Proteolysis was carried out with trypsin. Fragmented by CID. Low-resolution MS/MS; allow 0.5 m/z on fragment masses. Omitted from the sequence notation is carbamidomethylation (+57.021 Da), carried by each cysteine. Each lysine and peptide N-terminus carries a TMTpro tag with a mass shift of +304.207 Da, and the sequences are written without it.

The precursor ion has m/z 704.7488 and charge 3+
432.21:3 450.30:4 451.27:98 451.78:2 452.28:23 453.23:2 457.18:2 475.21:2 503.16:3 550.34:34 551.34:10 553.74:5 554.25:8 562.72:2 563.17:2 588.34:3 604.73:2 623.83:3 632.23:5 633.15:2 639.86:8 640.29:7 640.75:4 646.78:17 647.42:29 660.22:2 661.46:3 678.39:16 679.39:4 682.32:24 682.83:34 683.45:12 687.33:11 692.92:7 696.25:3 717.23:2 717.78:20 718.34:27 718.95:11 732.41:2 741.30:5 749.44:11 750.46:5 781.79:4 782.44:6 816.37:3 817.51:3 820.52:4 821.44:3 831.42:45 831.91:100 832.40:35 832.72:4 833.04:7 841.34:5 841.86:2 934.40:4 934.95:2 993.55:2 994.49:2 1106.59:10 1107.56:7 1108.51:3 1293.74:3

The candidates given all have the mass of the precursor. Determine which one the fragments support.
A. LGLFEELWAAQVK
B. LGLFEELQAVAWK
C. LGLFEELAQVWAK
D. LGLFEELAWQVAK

LGLFEELWAAQVK, choice A. The number of matched b and y ions is 9 for A, 5 for B, 5 for C and 6 for D.

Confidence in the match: near certain
Peak labels:
  451.27 y1
  550.34 y2
  678.39 y3
  749.44 y4
  820.52 y5
  475.21 b2
  588.34 b3
  993.55 b6
  1106.59 b7
  553.74 b7^2
  646.78 b8^2
  682.83 b9^2
  718.34 b10^2
  831.91 b12^2
  732.41 y4-NH3
  551.34 y2 M+1
  679.39 y3 M+1
  750.46 y4 M+1
  1107.56 b7 M+1